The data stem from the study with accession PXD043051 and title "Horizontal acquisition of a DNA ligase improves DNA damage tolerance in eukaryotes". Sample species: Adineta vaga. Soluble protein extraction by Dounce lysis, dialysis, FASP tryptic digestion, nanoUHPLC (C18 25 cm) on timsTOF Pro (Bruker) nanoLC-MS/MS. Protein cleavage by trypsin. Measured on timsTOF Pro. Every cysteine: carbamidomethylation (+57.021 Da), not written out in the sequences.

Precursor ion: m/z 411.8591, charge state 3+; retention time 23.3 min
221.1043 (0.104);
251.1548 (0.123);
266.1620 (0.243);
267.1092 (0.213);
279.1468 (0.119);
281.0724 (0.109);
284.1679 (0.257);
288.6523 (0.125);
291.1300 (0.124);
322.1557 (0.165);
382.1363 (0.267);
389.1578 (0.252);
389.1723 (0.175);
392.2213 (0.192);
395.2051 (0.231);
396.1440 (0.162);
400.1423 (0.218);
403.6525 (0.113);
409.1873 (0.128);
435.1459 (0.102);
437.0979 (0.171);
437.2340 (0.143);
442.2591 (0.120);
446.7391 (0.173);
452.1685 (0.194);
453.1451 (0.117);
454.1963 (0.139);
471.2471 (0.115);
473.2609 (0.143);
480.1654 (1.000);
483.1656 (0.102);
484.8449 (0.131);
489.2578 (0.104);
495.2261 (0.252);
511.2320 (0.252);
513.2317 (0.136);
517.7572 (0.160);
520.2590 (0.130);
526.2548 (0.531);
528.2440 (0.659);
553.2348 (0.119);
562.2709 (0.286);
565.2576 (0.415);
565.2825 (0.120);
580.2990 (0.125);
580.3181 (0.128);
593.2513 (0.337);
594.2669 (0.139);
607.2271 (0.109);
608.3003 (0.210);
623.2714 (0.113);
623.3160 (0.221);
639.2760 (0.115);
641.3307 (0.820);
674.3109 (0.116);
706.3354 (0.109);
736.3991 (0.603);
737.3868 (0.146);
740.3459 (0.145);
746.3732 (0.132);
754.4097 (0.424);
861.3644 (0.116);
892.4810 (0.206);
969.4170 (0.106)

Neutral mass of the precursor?
Computed: 1232.555 Da. Method: (m/z − 1.00728) × 3.

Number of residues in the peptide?
10 residues long.

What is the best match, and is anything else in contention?
- (-17.03)-QACHLLDEHK - almost certain

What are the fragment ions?
b4 480.1654
y5 641.3307
y4 528.2440
y6-18 736.3991
y8^2 526.2548
y6 754.4097
a5 565.2576
b5 593.2513
int. DEH 382.1363
y2 284.1679
y2-18 266.1620
y3-18 395.2051
y5-18 623.3160
int. EH 267.1092
a4 452.1685
y6-17 737.3868
y7-18^2 437.2340
int. LLDE 471.2471
b6 706.3354

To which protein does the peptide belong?
Uncharacterized protein (EDS130_LOCUS19429, A0A814N8R6, Adineta ricciae), residues 170 to 179; the same sequence is also encoded elsewhere (other genes: 8).

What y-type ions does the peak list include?
y2, y4, y5, y6 and y8.